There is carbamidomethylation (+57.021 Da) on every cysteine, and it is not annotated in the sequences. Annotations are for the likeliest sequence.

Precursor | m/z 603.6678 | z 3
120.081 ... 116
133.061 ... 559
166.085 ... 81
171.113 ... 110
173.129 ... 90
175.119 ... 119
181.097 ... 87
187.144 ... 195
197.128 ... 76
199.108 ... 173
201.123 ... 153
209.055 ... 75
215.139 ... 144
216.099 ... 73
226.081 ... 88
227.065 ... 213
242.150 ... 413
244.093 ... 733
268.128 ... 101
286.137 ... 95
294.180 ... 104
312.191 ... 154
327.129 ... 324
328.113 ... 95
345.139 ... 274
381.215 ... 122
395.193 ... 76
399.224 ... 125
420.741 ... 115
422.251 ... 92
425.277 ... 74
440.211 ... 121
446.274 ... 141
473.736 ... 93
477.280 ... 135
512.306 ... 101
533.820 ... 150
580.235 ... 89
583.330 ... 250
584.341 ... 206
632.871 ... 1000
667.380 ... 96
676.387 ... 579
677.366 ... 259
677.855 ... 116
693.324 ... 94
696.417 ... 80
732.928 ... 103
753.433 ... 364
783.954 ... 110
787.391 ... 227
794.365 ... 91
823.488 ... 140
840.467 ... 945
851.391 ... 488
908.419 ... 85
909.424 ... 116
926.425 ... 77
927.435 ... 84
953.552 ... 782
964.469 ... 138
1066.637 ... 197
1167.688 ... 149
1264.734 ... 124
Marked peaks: internal-GL (171.113), internal-LS-CO (173.129), y_1 (175.119), internal-PT-H2O (181.097), internal-TL-CO (187.144), internal-TL-H2O (197.128), internal-PT (199.108), internal-LS (201.123), internal-TL (215.139), a_2 (216.099), b_2-H2O (226.081), b_2-NH3 (227.065), b_2 (244.093), internal-SPT-H2O (268.128), internal-SPT (286.137), internal-PTI-H2O (294.180), internal-PTI (312.191), b_3-H2O (327.129), b_3-NH3 (328.113), b_3 (345.139), internal-TLSP (399.224), y_8(2+) (420.741), internal-PTII (425.277), b_4-H2O (440.211), y_4 (446.274), y_9(2+) (477.280), internal-PTIIS (512.306), y_10(2+) (533.820), y_5 (583.330), y_11(2+) (584.341), y_12(2+) (632.871), y_13-H2O(2+) (667.380), y_13(2+) (676.387), y_6 (696.417), y_14(2+) (732.928), y_7 (753.433), y_8 (840.467), y_9 (953.552), y_10 (1066.637), y_11 (1167.688), y_12 (1264.734)
Possible sequences:
1. DQTLSPTIISGLHSIAR [99%]
Modified residues: none
Molecular formula: C78H133N23O26
Precursor error: +1.3 ppm
Cleavages seen: 13 of 16
Protein: Protein transport protein Sec31A (Sec31a, Q9Z2Q1)
Taxon: Rattus norvegicus
Observed mass: 1807.982 Da
Order not shown by the fragments: D1-Q2, S14-A16

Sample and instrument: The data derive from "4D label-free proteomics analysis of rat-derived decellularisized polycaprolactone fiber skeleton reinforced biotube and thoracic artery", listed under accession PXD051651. The sample originates from Rattus norvegicus. The sample: material: decellularized polycaprolactone fiber reinforced biotube. The digest was prepared with trypsin. Fragmentation: HCD; instrument: Orbitrap Fusion.